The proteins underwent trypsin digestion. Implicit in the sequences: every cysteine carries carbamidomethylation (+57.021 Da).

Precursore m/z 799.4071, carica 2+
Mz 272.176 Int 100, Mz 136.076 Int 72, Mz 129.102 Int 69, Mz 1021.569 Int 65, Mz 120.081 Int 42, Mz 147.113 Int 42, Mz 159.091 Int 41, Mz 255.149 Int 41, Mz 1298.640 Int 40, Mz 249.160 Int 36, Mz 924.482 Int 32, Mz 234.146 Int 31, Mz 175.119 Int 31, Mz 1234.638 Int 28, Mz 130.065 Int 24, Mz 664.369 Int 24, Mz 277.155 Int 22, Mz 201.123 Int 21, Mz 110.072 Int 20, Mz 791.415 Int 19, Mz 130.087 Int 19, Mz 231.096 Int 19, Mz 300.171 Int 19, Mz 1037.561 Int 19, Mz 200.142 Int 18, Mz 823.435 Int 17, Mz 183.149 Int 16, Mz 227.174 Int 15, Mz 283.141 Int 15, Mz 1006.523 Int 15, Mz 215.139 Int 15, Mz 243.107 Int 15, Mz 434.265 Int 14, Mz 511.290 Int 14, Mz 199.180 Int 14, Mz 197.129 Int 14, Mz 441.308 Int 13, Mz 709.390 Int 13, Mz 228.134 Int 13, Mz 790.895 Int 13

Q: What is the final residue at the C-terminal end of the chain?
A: K, lysine.

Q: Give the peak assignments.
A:
| m/z | ion |
|---|---|
| 120.081 | imm(F) |
| 129.102 | y1-H2O |
| 130.087 | y1-NH3 |
| 147.113 | y1 |
| 159.091 | imm(W) |
| 228.134 | int LGG |
| 234.146 | y2 |
| 272.176 | a2 |
| 300.171 | b2 |
| 434.265 | y4 |
| 709.390 | y6 |
| 790.895 | prec-NH3^2 |
| 823.435 | y7 |
| 924.482 | y8 |
| 1037.561 | y9 |
| 1298.640 | y12 |

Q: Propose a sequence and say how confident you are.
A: WLGGM(+15.99)LTNFQTVSK
P(correct): 99%
Also possible: none

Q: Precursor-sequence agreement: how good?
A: Theoretical m/z = 799.4058, thus error = +1.6 ppm.

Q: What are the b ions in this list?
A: b2.